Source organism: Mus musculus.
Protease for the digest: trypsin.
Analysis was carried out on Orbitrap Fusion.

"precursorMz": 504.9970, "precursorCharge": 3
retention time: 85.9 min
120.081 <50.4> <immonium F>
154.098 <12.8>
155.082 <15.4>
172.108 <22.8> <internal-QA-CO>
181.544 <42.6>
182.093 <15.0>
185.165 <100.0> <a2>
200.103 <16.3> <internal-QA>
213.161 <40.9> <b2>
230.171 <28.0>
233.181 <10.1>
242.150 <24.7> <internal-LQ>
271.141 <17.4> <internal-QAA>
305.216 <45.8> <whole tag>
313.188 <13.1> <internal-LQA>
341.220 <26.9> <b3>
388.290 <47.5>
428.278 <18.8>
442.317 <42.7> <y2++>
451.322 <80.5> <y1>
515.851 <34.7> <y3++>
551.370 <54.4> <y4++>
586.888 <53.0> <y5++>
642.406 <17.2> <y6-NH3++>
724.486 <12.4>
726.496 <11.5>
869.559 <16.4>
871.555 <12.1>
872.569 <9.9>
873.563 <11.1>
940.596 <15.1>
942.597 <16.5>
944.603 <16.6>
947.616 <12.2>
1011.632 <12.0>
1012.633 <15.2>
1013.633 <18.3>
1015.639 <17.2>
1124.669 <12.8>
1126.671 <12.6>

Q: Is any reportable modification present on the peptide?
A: Yes, modified as follows: a TMTpro tag on K7 and a TMTpro tag on K8.

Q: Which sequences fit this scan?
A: VLQAAFK[TMTpro]K[TMTpro]
Confidence: very strong

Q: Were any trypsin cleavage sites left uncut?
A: 1 altogether: after K7.

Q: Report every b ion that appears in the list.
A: b2 and b3.

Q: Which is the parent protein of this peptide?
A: Microtubule-associated protein RP/EB family member 3 (Mapre3, Q6PER3), residues 77 to 84.